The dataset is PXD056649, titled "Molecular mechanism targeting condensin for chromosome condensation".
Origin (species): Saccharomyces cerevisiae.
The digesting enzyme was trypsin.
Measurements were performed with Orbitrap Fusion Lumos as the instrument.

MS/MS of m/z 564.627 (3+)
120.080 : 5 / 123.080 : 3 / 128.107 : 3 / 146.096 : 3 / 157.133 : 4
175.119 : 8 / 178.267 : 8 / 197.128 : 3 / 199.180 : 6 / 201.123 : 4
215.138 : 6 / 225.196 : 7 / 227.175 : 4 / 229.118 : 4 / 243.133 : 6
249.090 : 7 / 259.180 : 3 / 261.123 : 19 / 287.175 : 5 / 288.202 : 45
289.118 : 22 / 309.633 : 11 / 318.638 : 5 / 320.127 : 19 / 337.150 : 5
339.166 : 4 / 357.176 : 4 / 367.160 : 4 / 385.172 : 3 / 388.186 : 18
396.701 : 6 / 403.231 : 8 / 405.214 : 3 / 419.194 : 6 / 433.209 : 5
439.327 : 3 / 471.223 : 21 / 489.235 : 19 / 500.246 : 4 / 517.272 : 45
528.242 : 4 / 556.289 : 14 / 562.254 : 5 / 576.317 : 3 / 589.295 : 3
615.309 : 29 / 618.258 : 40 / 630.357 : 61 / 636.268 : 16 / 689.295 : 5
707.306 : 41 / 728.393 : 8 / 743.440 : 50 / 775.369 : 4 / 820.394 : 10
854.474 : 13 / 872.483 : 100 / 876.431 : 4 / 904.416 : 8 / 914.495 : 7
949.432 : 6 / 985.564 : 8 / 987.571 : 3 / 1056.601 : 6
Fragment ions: [(120.08, "imm. F"), (175.12, "y1"), (199.18, "II-CO internal"), (201.12, "VT internal"), (215.14, "IE-CO internal"), (227.18, "II internal"), (229.12, "DI internal"), (243.13, "IE internal"), (249.09, "TM[+15.9949] internal"), (261.12, "a2"), (288.20, "y2"), (289.12, "b2"), (320.13, "TM[+15.9949]A internal"), (388.19, "b3"), (403.23, "y3"), (419.19, "VTM[+15.9949]A internal"), (433.21, "TM[+15.9949]AI internal"), (471.22, "b4-H2O"), (489.24, "b4"), (500.25, "y4-NH3"), (517.27, "y4"), (618.26, "b5-H2O"), (630.36, "y5"), (636.27, "b5"), (689.30, "b6-H2O"), (707.31, "b6"), (743.44, "y6"), (820.39, "b7"), (854.47, "y7-H2O"), (872.48, "y7"), (949.43, "b8"), (985.56, "y8"), (1056.60, "y9")]
Best candidate: [+26.0157]-DFVTM[+15.9949]AIEIINDIR
Confidence: highly likely
Modifications: an acetaldehyde adduct on the N-terminus and oxidation on M5 | Calculated monoisotopic mass: 1690.8600 Da | Cleavages seen: 12 of 13 | Organism: Saccharomyces cerevisiae | Stretches of unproven order: D1-F2